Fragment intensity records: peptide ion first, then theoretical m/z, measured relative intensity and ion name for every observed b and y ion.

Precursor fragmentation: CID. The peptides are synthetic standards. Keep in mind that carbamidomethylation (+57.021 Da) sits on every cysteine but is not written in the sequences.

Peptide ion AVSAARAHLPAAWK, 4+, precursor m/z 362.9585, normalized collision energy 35
147.113 1 y1
159.094 1 immonium W
167.100 1 y2++
171.113 6 b2
255.477 1 b8+++
258.145 1 b3
286.663 10 y5++
293.172 1 b9+++
314.182 1 b7++
333.192 1 y2
343.205 2 y6++
349.202 3 b11+++
350.538 1 y9+++
372.881 1 b12+++
374.217 1 y10+++
382.712 2 b8++
397.896 1 y11+++
400.219 1 b5
404.229 1 y3
411.735 1 y7++
426.907 100 y12+++
434.907 1 b13+++
439.254 2 b9++
459.930 6 y13+++
475.266 1 y4
523.299 1 b11++
556.320 1 b6
558.817 1 b12++
560.822 1 y10++
572.319 4 y5
596.341 1 y11++
627.357 1 b7
685.403 1 y6
764.416 1 b8
822.462 1 y7

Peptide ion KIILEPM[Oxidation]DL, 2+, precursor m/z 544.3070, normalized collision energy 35
242.186 1 b2
247.129 9 y2
299.202 1 b5++
347.729 1 b6++
355.270 11 b3
394.164 1 y3
421.246 2 b7++
468.354 26 b4
478.760 16 b8++
491.217 100 y4
597.397 98 b5
620.260 20 y5
694.450 1 b6
733.344 15 y6
841.485 21 b7
846.428 4 y7
956.512 11 b8
959.512 1 y8

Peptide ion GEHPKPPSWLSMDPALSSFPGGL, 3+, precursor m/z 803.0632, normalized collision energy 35
246.145 1 y3
275.143 1 b5++
323.669 1 b6++
324.130 3 b3
343.198 100 y4
372.195 1 b7++
415.711 3 b8++
421.183 2 b4
490.266 20 y5
549.278 3 b5
565.293 10 b10++
577.298 6 y6
608.809 4 b11++
646.331 6 b6
664.330 20 y7
674.329 13 b12++
731.843 64 b13++
777.414 8 y8
815.888 6 b15++
830.416 3 b8
848.451 1 y9
915.946 15 b17++
945.504 21 y10
959.462 17 b18++
994.003 2 y19++
1016.495 7 b9
1042.530 3 y20++
1060.531 9 y11
1129.579 5 b10
1138.544 23 b22++
1175.580 2 y22++
1191.571 3 y12
1216.611 1 b11
1278.604 3 y13
1347.651 1 b12
1391.688 1 y14
1462.678 3 b13
1743.852 1 b16

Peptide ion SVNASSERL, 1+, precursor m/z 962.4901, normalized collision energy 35
288.203 27 y2
301.151 5 b3
372.188 9 b4
417.246 11 y3
459.220 5 b5
504.278 4 y4
546.252 2 b6
591.310 14 y5
662.347 18 y6
675.294 4 b7
776.390 13 y7
831.396 100 b8
875.458 3 y8

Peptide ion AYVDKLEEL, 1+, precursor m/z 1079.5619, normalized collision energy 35
334.176 2 b3
449.203 6 b4
503.271 2 y4
577.298 15 b5
631.366 14 y5
690.382 78 b6
746.393 16 y6
819.425 77 b7
845.461 11 y7
948.467 100 b8
1008.525 1 y8

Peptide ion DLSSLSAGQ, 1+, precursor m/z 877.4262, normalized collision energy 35
275.135 1 y3
316.150 3 b3
362.167 27 y4
403.182 3 b4
475.251 12 y5
516.266 23 b5
562.283 23 y6
603.298 43 b6
649.315 33 y7
674.336 93 b7
731.357 100 b8
762.399 6 y8

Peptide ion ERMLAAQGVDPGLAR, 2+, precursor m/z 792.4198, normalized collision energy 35
246.156 1 y2
286.151 1 b2
359.240 1 y3
364.208 1 y7++
400.708 1 b7++
416.262 1 y4
417.191 1 b3
492.267 1 y10++
513.314 90 y5
527.786 1 y11++
530.276 1 b4
536.266 1 b10++
584.328 1 y12++
584.793 1 b11++
601.313 1 b5
613.303 1 b12++
628.341 1 y6
649.848 1 y13++
672.350 1 b6
727.898 4 y14++
784.431 1 y8
800.408 1 b7
857.430 1 b8
912.490 1 y9
956.498 1 b9
983.527 1 y10
1054.564 4 y11
1071.525 100 b10
1167.648 1 y12
1168.578 1 b11
1225.599 1 b12
1298.688 1 y13
1338.683 1 b13
1409.721 1 b14

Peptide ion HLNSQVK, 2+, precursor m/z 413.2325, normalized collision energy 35
147.113 15 y1
231.140 1 y4++
246.181 8 y2
251.150 57 b2
288.161 1 y5++
290.646 4 b5++
340.180 4 b6++
344.703 2 y6++
365.193 7 b3
374.240 15 y3
452.225 5 b4
461.272 14 y4
575.315 100 y5
580.284 23 b5
679.352 33 b6
688.399 58 y6

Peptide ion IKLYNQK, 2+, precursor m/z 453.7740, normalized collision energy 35
147.113 1 y1
242.186 22 b2
275.171 1 y2
355.270 6 b3
380.721 1 b6++
389.214 18 y3
397.232 38 y6++
518.334 2 b4
552.278 19 y4
632.377 1 b5
665.362 100 y5
760.435 2 b6
793.457 4 y6

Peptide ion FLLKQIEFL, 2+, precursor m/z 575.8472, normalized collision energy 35
261.160 29 b2
279.170 53 y2
372.244 1 b6++
374.244 11 b3
389.229 1 y6++
408.213 8 y3
436.766 6 b7++
502.313 4 y8++
502.339 4 b4
510.300 45 b8++
521.297 3 y4
630.397 3 b5
649.356 3 y5
743.481 26 b6
777.451 15 y6
872.524 100 b7
890.535 44 y7
1003.619 1 y8
1019.592 14 b8

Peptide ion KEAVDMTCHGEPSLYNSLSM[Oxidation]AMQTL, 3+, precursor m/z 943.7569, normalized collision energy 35
329.182 1 b3
337.663 1 b6++
361.208 5 y3
388.186 1 b7++
428.250 2 b4
468.202 1 b8++
492.249 2 y4
536.731 2 b9++
543.277 4 b5
563.286 2 y5
565.242 4 b10++
629.763 35 b11++
674.318 2 b6
678.290 4 b12++
710.321 4 y6
775.365 5 b7
778.348 31 b14++
797.353 13 y7
859.879 35 b15++
910.437 5 y8
916.901 29 b16++
935.396 5 b8
947.937 1 y17++
960.417 7 b17++
997.469 6 y9
1016.959 57 b18++
1027.953 2 y18++
1060.475 21 b19++
1072.455 2 b9
1078.476 4 y19++
1111.512 8 y10
1129.476 1 b10
1133.993 26 b20++
1143.997 3 y20++
1169.511 47 b21++
1201.510 4 y21++
1235.031 100 b22++
1251.044 2 y22++
1258.519 7 b11
1274.576 7 y11
1286.563 3 y23++
1299.061 91 b23++
1349.584 5 b24++
1355.572 1 b12
1387.660 2 y12
1442.604 1 b13
1474.692 1 y13
1555.688 1 b14
1571.744 6 y14
1700.787 1 y15
1757.808 1 y16
1832.794 1 b16

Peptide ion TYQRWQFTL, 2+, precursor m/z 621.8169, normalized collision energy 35
233.150 17 y2
265.118 7 b2
275.143 1 b4++
368.182 1 b5++
380.218 18 y3
393.177 2 b3
432.212 1 b6++
489.761 11 y7++
505.746 11 b7++
508.277 6 y4
549.278 11 b4
556.270 100 b8++
571.293 3 y8++
694.356 8 y5
735.357 11 b5
850.457 10 y6
863.416 51 b6
978.516 22 y7
1010.484 41 b7
1111.532 3 b8

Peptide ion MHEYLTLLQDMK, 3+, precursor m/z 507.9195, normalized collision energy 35
147.113 4 y1
197.094 2 y3++
261.123 6 y4++
269.107 3 b2
278.153 24 y2
281.110 1 b4++
317.665 19 y5++
337.652 6 b5++
374.207 54 y6++
388.176 29 b6++
393.180 16 y3
398.149 3 b3
424.731 32 y7++
444.718 41 b7++
481.273 4 y8++
501.260 18 b8++
521.239 79 y4
561.213 7 b4
565.289 14 b9++
622.803 20 b10++
627.326 2 y10++
634.323 100 y5
674.297 19 b5
688.323 17 b11++
695.855 2 y11++
747.407 25 y6
775.344 32 b6
848.455 6 y7
888.428 27 b7
1001.512 2 b8
1244.598 1 b10

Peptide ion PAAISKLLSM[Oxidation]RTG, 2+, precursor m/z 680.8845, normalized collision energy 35
240.134 44 b3
333.188 10 y3
341.218 1 b7++
353.218 31 b4
397.215 5 y7++
440.250 26 b5
441.276 9 b9++
461.263 3 y8++
480.223 18 y4
514.794 1 b10++
561.321 29 y10++
567.255 86 y5
568.345 61 b6
592.845 46 b11++
596.840 70 y11++
632.358 35 y12++
643.368 46 b12++
793.424 100 y7
794.513 97 b8
881.545 17 b9
921.519 43 y8
1008.551 94 y9
1028.581 7 b10
1121.635 19 y10
1184.682 2 b11
1192.672 6 y11
1263.709 1 y12
1285.730 1 b12